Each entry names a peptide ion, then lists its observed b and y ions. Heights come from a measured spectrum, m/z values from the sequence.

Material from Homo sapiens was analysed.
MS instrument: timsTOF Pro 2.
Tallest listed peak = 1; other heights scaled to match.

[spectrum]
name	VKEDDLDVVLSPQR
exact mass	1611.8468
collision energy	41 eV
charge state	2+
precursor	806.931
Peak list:
[357.2133, 0.75] "b3+",[472.2402, 0.60] "b4+",[487.2623, 0.25] "y4+",[587.2672, 0.85] "b5+",[600.3464, 0.67] "y5+",[699.4148, 0.05] "y6+"
[700.3512, 1.00] "b6+",[798.4832, 0.39] "y7+",[815.3781, 0.44] "b7+",[913.5101, 0.51] "y8+",[1013.5150, 0.32] "b9+",[1026.5942, 0.26] "y9+"
[1213.6311, 0.38] "b11+",[1385.6907, 0.11] "y12+",[1438.7424, 0.12] "b13+"

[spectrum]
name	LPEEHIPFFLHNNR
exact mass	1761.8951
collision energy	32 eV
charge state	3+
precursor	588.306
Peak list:
[327.1775, 0.74] "y5++",[403.2048, 0.85] "y3+",[469.2293, 0.45] "b4+",[522.7723, 0.61] "y8++",[540.2637, 0.20] "y4+",[555.7845, 0.18] "b9++"
[579.3143, 0.74] "y9++",[606.2882, 1.00] "b5+",[653.3478, 0.53] "y5+",[680.8561, 0.35] "b11++",[719.3723, 0.49] "b6+",[737.8775, 0.42] "b12++"
[776.8864, 0.50] "y12++",[800.4162, 0.11] "y6+",[816.4250, 0.52] "b7+",[825.4128, 0.56] "y13++",[1044.5374, 0.29] "y8+"

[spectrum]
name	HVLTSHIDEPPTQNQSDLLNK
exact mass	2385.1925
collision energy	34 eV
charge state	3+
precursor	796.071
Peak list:
[338.1823, 0.58] "b6++",[350.2187, 0.52] "b3+",[394.7243, 0.38] "b7++",[451.2664, 0.37] "b4+",[487.3239, 0.35] "y4+",[516.7591, 1.00] "b9++"
[530.2751, 0.41] "y9++",[565.2855, 0.26] "b10++",[629.3253, 0.45] "y11++",[675.3573, 0.26] "b6+",[677.8517, 0.36] "y12++",[689.3828, 0.66] "y6+"
[742.3730, 0.58] "y13++",[856.4285, 0.62] "y15++",[903.4683, 0.39] "b8+",[924.9579, 0.38] "y16++",[931.4843, 0.40] "y8+",[1018.9978, 0.42] "y18++"
[1032.5109, 0.25] "b9+",[1059.5430, 0.13] "y9+",[1075.5398, 0.34] "y19++",[1125.0741, 0.24] "y20++",[1257.6433, 0.31] "y11+",[1354.6962, 0.24] "y12+"

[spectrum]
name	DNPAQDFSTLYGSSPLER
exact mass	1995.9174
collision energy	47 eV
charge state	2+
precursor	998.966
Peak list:
[327.1299, 0.68] "b3+",[398.1670, 0.12] "b4+",[526.2256, 1.00] "b5+",[601.3304, 0.53] "y5+",[688.3624, 0.34] "y6+",[745.3839, 0.77] "y7+"
[908.4472, 0.44] "y8+",[1021.5313, 0.88] "y9+",[1122.5790, 0.33] "y10+",[1209.6110, 0.16] "y11+"

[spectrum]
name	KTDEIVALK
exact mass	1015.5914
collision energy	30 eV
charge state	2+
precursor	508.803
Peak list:
[260.1969, 0.54] "y2+",[331.2340, 0.71] "y3+",[345.1768, 0.69] "b3+",[430.3024, 0.40] "y4+",[474.2195, 0.55] "b4+",[587.3035, 0.54] "b5+"
[672.4291, 0.50] "y6+",[686.3719, 0.38] "b6+",[757.4091, 1.00] "b7+",[787.4560, 0.48] "y7+",[870.4931, 0.22] "b8+",[888.5037, 0.60] "y8+"

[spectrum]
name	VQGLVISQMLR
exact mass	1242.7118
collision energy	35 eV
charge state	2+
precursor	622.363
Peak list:
[228.1343, 0.57] "b2+",[398.2398, 1.00] "b4+",[419.2435, 0.46] "y3+",[497.3082, 0.78] "b5+",[634.3341, 0.33] "y5+",[747.4182, 0.85] "y6+"
[846.4866, 0.48] "y7+",[959.5707, 0.51] "y8+",[1016.5921, 0.35] "y9+"